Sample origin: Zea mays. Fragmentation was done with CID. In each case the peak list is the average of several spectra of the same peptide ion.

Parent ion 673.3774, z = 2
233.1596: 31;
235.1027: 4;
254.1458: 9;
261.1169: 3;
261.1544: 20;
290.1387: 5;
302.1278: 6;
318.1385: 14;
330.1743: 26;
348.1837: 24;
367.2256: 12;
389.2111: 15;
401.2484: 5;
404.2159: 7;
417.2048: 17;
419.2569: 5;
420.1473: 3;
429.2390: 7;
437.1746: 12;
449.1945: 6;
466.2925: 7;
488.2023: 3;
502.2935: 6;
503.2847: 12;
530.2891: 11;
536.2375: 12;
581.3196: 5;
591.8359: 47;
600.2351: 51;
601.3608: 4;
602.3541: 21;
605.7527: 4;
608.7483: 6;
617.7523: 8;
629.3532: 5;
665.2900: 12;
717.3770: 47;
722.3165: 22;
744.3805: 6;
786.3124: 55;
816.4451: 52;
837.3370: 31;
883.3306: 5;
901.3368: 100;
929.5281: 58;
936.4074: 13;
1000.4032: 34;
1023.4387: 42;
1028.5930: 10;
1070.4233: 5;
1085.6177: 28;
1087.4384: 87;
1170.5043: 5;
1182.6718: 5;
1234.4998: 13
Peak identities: 404.2159 y4, 503.2847 y5, 602.3541 y6, 717.3770 y7, 816.4451 y8, 929.5281 y9, 1028.5930 y10, 1085.6177 y11, 1182.6718 y12, 591.8359 y12^2+, 261.1169 b2, 318.1385 b3, 417.2048 b4, 530.2891 b5, 629.3532 b6, 744.3805 b7, 389.2111 a4, 502.2935 a5, 601.3608 a6, 254.1458 int PGV, 367.2256 int PGVL, 466.2925 int PGVLV, 581.3196 int PGVLVD
Top candidate: YPGVLVDVVASAR
Reliability: near certain, 99%
Modifications: none
Monoisotopic mass: 1344.7402 Da
Backbone bonds with an ion: 9 of 12